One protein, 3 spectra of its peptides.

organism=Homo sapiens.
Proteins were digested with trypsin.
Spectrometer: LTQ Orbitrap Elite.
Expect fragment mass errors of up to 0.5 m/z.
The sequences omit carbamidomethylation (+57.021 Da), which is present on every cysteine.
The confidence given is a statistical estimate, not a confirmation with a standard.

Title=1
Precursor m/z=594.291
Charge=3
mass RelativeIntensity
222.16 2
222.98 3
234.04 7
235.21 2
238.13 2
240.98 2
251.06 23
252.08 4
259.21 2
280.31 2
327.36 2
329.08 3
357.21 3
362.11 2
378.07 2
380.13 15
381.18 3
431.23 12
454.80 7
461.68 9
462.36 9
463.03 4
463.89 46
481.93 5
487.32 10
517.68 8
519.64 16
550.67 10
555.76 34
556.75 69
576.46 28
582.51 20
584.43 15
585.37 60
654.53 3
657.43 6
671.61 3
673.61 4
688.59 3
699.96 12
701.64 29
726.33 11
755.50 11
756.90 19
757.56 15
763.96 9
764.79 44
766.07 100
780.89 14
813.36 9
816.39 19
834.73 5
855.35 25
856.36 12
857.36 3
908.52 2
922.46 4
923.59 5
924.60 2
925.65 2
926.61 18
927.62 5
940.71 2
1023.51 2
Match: IHEGCEEPATHNALAK(+4.03)
Confidence: 0.99
Fragment assignments: y2+ (222.16), y6+ (657.43), y9+ (926.61), y9++ (463.89), y13++ (701.64), y14++ (766.07), y15++ (834.73), y15+++ (556.75), b2+ (251.06), b3+ (380.13), b6+ (726.33), b7+ (855.35), b9+ (1023.51), b12++ (688.59), y9-H2O++ (454.80), y14-H2O++ (756.90), b3-H2O+ (362.11), b3+ isotope (381.18), b7+ isotope (856.36), y9+ isotope (927.62)

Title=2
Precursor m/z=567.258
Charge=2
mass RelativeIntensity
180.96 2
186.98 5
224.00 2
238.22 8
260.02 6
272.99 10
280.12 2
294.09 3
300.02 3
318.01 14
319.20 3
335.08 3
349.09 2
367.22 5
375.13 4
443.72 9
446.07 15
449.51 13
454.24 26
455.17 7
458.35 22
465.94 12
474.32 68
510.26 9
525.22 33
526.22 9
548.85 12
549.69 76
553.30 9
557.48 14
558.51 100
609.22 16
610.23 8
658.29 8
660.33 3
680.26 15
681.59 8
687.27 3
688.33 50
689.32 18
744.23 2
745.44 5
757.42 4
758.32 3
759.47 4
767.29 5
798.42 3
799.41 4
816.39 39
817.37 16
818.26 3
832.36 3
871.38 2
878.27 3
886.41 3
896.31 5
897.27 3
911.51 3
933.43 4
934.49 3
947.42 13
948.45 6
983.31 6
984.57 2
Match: DAMQYASESK(+4.03)
Confidence: 0.99
Fragment assignments: y2+ (238.22), y3+ (367.22), y4+ (454.24), y5+ (525.22), y6+ (688.33), y7+ (816.39), y8+ (947.42), y8++ (474.32), b2+ (186.98), b3+ (318.01), b4+ (446.07), b5+ (609.22), b6+ (680.26), b7+ (767.29), b8+ (896.31), b9+ (983.31), y3-H2O+ (349.09), y7-H2O+ (798.42), y7-NH3+ (799.41), b3-H2O+ (300.02), b8-H2O+ (878.27), p-H2O++ (558.51), y4+ isotope (455.17), y5+ isotope (526.22), b5+ isotope (610.23), y6+ isotope (689.32), y7+ isotope (817.37), b8+ isotope (897.27), y8+ isotope (948.45)

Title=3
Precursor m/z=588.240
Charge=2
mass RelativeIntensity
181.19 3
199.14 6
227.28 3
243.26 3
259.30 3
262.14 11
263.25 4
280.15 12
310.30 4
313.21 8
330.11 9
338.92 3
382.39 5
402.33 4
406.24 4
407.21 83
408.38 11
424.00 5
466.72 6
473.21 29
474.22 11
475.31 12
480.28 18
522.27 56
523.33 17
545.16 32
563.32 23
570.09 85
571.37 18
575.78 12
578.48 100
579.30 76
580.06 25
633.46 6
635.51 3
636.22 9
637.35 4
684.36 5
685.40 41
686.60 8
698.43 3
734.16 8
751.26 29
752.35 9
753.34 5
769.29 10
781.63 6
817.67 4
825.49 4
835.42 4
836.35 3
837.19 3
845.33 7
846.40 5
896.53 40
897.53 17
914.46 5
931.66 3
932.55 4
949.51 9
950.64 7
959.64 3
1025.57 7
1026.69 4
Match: ESNCYDPER(+6.02)
Confidence: 0.99
Fragment assignments: y1+ (181.19), y2+ (310.30), y3+ (407.21), y4+ (522.27), y5+ (685.40), y6+ (845.33), y7++ (480.28), b6+ (769.29), b2-H2O+ (199.14), b3-H2O+ (313.21), b4-H2O+ (473.21), b5-H2O+ (636.22), b6-H2O+ (751.26), y3+ isotope (408.38), y4+ isotope (523.33), b6-H2O+ isotope (752.35), y6+ isotope (846.40)

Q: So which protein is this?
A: Clathrin heavy chain 1 (CLTC, Q00610).